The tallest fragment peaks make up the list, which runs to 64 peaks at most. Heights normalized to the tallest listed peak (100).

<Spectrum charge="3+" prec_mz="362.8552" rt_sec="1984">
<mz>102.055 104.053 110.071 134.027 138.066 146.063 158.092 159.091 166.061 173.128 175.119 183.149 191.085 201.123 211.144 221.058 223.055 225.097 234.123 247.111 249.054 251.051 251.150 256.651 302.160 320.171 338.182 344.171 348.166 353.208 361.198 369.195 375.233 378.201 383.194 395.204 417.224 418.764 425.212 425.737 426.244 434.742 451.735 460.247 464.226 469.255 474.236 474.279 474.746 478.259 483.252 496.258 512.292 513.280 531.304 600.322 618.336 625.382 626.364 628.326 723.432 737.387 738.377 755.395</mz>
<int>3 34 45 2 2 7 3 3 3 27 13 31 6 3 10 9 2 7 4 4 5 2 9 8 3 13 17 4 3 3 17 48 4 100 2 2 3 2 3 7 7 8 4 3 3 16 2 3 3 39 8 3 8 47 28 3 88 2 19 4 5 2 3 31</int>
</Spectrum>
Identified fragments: 175.119 (y1+ +R); 361.198 (y2+ +W); 474.279 (y3+ +L); 531.304 (y4+ +G); 618.336 (y5+ +S); 755.395 (y6+ +H); 378.201 (y6++); 434.742 (y7++ +L); 478.259 (y8++ +S); 158.092 (y1-NH3+); 344.171 (y2-NH3+); 600.322 (y5-H2O+); 737.387 (y6-H2O+); 369.195 (y6-H2O++); 425.737 (y7-H2O++); 469.255 (y8-H2O++); 191.085 (a2+); 173.128 (int(SL-CO)); 201.123 (int(SL)); 225.097 (int(HS)); 251.150 (int(LH)); 320.171 (int(SLH-H2O)); 338.182 (int(SLH)); 395.204 (int(LHSG)); 425.212 (int(SLHS)); 104.053 (immonium M); 110.071 (immonium H); 159.091 (immonium W)
Call: MSLHSGLWR - 0.99
Mods: none
Chemical formula: C48H75N15O12S
Precursor mass error: -0.2 ppm
Matched intensity: 71%
Bonds covered: 8 of 8
Order taken from the database: none

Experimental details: Conditions of this sample: run type: standard. Fragmentation type: HCD. No biological sample was used; the peptides were synthesised.